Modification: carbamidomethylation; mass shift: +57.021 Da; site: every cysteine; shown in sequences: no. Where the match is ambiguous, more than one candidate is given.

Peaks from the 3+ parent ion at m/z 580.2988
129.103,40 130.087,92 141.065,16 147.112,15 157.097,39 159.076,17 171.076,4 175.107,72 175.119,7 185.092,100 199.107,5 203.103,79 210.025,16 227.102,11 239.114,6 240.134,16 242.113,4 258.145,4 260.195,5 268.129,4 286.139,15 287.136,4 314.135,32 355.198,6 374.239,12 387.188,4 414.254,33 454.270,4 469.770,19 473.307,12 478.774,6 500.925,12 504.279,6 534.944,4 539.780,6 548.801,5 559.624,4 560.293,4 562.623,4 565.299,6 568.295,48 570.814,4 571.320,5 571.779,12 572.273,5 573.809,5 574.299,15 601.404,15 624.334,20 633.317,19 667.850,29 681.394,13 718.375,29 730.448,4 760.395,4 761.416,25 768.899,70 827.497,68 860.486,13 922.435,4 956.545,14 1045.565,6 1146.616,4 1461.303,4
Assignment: TTTTSTTGQVKEETVR
Match probability: 99%
Modifications: none
Chemical formula: C70H123N21O30
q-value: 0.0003
Source protein: ATP synthase F(1) complex catalytic subunit beta, mitochondrial (atp5f1b, Q55CS9)
Location: 584-599
Precursor neutral mass: 1737.875 Da
Residues whose order the peaks leave open: G8-Q9, E13-V15
Interpreted peaks: 185.092 b2-H2O, 203.103 b2, 175.107 a2, 768.899 y14++, 667.850 y12++, 718.375 y13++, 761.416 y6, 624.334 y11++, 633.317 y5, 159.076 internal-TG, 141.065 internal-TG-H2O, 240.134 internal-KE-H2O, 574.299 parent-H2O+++, 286.139 b3-H2O, 860.486 y7, 175.119 y1, 504.279 y4, 1045.565 y9, 565.299 y10-NH3++, 573.809 y10++, 287.136 internal-TGQ, 1146.616 y10, 258.145 internal-KE, 387.188 b4-H2O

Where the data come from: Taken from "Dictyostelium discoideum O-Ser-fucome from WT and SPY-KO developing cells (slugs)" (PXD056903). Sample from Dictyostelium discoideum. O-fucosylated proteins of Dictyostelium discoideum slugs were captured by immunoprecipitation with anti-O-Ser-fucose antibodies. Wild-type AX3 was compared with a spy knockout lacking the O-fucosyltransferase, using three biological replicates with three technical replicates each. The sample: strain: AX3; genotype: wild type; treatment: immunoprecipitation with anti-O-Ser-fucose antibody; extract: anti-FOS immunoprecipitate. Digested with trypsin. Measured on Q Exactive Plus (HCD).